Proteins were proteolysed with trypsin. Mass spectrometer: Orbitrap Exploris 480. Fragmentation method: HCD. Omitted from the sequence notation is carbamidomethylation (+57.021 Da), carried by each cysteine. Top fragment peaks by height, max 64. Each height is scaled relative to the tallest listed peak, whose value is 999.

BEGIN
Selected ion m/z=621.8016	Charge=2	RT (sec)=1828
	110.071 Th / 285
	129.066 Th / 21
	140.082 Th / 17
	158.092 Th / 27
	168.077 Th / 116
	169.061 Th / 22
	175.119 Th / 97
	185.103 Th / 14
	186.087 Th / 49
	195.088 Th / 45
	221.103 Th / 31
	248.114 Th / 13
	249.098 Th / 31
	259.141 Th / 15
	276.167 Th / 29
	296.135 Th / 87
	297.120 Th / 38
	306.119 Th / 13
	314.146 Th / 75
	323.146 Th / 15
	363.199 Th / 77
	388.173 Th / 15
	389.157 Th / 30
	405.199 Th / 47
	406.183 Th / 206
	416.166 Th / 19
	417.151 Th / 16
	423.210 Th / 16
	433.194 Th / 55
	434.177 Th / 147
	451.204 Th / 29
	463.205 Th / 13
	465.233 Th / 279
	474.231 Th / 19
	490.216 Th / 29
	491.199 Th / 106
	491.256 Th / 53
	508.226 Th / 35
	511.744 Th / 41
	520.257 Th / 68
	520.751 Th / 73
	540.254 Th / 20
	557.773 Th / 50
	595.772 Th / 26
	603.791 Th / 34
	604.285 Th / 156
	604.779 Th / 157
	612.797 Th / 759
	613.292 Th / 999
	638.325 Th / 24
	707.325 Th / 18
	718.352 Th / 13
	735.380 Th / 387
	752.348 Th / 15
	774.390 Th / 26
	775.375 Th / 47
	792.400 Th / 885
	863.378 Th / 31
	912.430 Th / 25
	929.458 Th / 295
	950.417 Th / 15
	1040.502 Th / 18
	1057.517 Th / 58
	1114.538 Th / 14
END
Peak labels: y1 175.119; y2 276.167; y3 363.199; y4 491.256; y5 638.325; y6 735.380; y7 792.400; y8 929.458; y8^2 465.233; y9 1057.517; y10 1114.538; y10^2 557.773; b2 186.087; b3 314.146; b4 451.204; b5 508.226; b7 752.348; y2-NH3 259.141; y4-NH3 474.231; y6-NH3 718.352; y7-H2O 774.390; y7-NH3 775.375; y8-NH3 912.430; y9-H2O^2 520.257; y9-NH3^2 520.751; b2-H2O 168.077; b2-NH3 169.061; b3-H2O 296.135; b3-NH3 297.120; b4-H2O 433.194; b4-NH3 434.177; b5-H2O 490.216; b5-NH3 491.199; b8-NH3 863.378; b9-NH3 950.417; a2 158.092; a4 423.210; precursor-H2O^2 612.797; precursor-NH3^2 613.292; int. HG 195.088; int. GQH 323.146; H immonium 110.071
Top candidate: QGQHGPFQSTR, probability 99%
Modified residues: none
Mass error: -1.2 ppm
Explained intensity: 85%
Stretches of unproven order: none